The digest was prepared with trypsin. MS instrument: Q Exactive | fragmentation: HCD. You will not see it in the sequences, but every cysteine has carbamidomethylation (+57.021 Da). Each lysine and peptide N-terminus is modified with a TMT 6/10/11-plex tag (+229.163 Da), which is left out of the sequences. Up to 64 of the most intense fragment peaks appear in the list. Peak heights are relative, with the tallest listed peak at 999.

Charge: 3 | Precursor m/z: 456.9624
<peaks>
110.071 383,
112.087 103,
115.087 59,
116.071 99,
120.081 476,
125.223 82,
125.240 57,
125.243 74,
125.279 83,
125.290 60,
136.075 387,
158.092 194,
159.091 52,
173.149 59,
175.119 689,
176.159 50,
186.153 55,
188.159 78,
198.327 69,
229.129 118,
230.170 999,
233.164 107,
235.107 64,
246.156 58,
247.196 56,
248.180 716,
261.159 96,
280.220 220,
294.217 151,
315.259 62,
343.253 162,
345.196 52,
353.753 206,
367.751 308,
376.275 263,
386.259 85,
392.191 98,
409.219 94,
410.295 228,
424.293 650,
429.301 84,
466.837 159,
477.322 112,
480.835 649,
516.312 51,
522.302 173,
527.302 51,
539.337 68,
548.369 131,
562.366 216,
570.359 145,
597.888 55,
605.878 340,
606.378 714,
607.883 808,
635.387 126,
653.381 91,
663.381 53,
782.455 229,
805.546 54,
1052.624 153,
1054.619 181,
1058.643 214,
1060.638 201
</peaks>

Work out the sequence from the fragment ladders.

Precursor (3+) at m/z 456.9624: neutral mass 1367.865 Da.

We read the y series from the C-terminus, starting from water plus a proton (19.018):
y1 175.119: +156.101 = R
y2 246.156: +71.037 = A
y3 409.219: +163.063 = Y
y4 522.302: +113.083 = L/I
y5 635.387: +113.085 = L/I
y6 782.455: +147.068 = F
MH+ - last y ion: 586.42 = K(+229.16) with the terminal +229.16

For the matched peptide, KFLLYAR, the calculated mass is 1367.869 Da. Caveat: nothing in these steps tells L from I.

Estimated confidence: 0.99
Marked peaks:
175.119: y1
246.156: y2
409.219: y3
522.302: y4
635.387: y5
782.455: y6
294.217: b1(2+)
367.751: b2(2+)
424.293: b3(2+)
480.835: b4(2+)
562.366: b5(2+)
597.888: b6(2+)
158.092: y1-NH3
229.129: y2-NH3
392.191: y3-NH3
112.087: R-NH3 immonium
120.081: F immonium
136.075: Y immonium
230.170: tag ion